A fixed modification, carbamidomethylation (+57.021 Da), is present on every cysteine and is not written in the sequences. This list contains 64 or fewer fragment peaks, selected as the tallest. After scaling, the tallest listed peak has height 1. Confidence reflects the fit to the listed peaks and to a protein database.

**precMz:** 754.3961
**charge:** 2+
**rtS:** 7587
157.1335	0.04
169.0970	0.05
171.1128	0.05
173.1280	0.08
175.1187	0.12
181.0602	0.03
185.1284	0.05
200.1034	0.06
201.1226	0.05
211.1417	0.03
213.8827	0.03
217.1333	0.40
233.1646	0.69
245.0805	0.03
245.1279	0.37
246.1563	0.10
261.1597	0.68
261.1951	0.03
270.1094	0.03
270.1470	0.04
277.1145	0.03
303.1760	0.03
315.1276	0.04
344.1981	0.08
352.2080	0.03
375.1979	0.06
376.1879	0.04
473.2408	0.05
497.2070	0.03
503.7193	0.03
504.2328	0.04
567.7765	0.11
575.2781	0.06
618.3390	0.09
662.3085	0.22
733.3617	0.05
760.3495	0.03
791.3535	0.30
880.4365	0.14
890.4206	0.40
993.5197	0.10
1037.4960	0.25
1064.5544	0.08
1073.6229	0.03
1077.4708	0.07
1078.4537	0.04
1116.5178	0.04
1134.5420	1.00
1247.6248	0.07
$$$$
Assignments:
175.1187 y1
217.1333 int PF-CO
233.1646 a2
245.1279 int PF
246.1563 y2
261.1597 b2
344.1981 int PFV
375.1979 y3
376.1879 int FVE
473.2408 int PFVE
567.7765 y10++
575.2781 y5
662.3085 y6
791.3535 y7
890.4206 y8
1037.4960 y9
1134.5420 y10
1247.6248 y11
Assignment: FLIPFVESAEEAR
Match probability: 0.99
Mods: none
Molecular formula: C70H106N16O21
Calculated monoisotopic mass: 1506.7718 Da
Intensity explained: 77%
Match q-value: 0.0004
Protein match: Alpha-dehydro-beta-deoxy-D-glucarate aldolase (garL, Q1LMW0)
Location: 100-112
Cleavage: one end was not made by the enzyme
Stretches of unproven order: F1-L2, A9-E10

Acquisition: Source species: Cupriavidus metallidurans CH34. Sample conditions: medium: Tris-buffered mineral salt medium with sodium gluconate. The protease used was trypsin. Recorded with HCD fragmentation (instrument: Orbitrap Exploris 480).